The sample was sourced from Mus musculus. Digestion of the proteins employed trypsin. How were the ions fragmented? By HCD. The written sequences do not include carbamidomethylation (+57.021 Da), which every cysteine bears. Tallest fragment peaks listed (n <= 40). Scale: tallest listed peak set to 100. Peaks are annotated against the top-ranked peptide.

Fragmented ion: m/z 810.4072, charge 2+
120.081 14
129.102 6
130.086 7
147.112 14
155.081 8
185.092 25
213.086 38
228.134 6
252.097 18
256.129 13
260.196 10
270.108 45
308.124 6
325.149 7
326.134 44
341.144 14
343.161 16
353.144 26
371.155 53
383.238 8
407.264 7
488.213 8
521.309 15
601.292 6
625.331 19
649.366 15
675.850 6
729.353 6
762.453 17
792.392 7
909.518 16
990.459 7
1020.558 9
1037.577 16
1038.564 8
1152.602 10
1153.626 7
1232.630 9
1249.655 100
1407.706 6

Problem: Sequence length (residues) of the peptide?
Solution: A total of 14 residues.

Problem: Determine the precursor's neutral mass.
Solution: In daltons, 1618.800, from (m/z − 1.00728) × 2.

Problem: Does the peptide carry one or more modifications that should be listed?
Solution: No, none.

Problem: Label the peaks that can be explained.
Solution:
ion	m/z
y10	1249.655
b4	371.155
b3	270.108
b2	213.086
b4-H2O	353.144
a2	185.092
y10^2	625.331
b3-H2O	252.097
y6	762.453
y8	1037.577
a4	343.161
y7	909.518
y5	649.366
y4	521.309
imm(F)	120.081
y1	147.112
PDQ internal	341.144
PGT internal	256.129
y9	1152.602
y2	260.196
y10-NH3	1232.630
y8-NH3	1020.558
PG internal	155.081
PDQF internal	488.213
y1-NH3	130.086
y3	407.264
PDQFLQ internal	729.353
y1-H2O	129.102
PDQFL internal	601.292
y11^2	675.850

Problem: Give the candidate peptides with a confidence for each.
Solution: DPGTPDQFLQNFLK (very high)

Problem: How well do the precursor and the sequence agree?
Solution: Since the calculated m/z is 810.4068, the error works out to +0.4 ppm.

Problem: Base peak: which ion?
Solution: m/z 1249.655: y10, the last 10 residues (PDQFLQNFLK), charge 1+.